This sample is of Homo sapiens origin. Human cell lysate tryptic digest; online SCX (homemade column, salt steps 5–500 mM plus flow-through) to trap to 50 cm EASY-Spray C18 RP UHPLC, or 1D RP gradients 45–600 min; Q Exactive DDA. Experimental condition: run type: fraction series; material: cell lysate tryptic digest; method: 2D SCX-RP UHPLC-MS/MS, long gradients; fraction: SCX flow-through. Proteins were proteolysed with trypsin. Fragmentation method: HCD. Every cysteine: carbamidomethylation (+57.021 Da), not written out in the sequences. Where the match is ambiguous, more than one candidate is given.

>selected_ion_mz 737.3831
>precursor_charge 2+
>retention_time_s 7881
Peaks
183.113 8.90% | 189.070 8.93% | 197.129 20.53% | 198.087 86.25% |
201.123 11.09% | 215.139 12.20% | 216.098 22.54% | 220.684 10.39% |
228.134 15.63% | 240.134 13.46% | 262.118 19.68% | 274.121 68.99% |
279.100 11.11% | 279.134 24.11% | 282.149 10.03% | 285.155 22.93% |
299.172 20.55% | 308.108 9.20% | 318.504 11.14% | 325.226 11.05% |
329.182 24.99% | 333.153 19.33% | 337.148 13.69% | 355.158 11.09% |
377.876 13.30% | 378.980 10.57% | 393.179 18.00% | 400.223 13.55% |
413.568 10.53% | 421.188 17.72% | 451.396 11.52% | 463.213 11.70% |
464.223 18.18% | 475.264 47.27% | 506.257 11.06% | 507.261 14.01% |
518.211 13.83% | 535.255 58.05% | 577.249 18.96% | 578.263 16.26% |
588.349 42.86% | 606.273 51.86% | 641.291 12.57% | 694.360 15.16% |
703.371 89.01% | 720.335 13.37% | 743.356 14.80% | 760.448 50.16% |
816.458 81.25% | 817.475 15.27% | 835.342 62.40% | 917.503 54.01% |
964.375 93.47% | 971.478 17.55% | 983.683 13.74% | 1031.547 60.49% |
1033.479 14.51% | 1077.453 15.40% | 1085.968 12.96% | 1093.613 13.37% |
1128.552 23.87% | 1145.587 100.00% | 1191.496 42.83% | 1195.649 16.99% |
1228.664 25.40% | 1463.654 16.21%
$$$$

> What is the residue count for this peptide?
The peptide has 13 residues.

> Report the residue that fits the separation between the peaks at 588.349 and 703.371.
Here the gap is 115.022, a match for aspartate (D) with its residue mass of 115.027.

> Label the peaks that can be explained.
[(475.264, "y4"), (588.349, "y5"), (703.371, "y6"), (816.458, "y7"), (917.503, "y8"), (1031.547, "y9"), (1145.587, "y10"), (216.098, "b2"), (329.182, "b3"), (400.223, "y7-NH3(2+)"), (1128.552, "y10-NH3"), (198.087, "b2-H2O"), (641.291, "b6-NH3"), (299.172, "internal ALN")]

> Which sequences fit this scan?
1. [+43.0058]-TALNNTLDLSNVR (99%)

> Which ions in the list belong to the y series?
y4, y5, y6, y7, y8, y9 and y10.

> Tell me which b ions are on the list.
b2 and b3.

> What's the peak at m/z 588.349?
You are looking at y5 at m/z 588.349, which corresponds to the last 5 residues (LSNVR), charge 1+.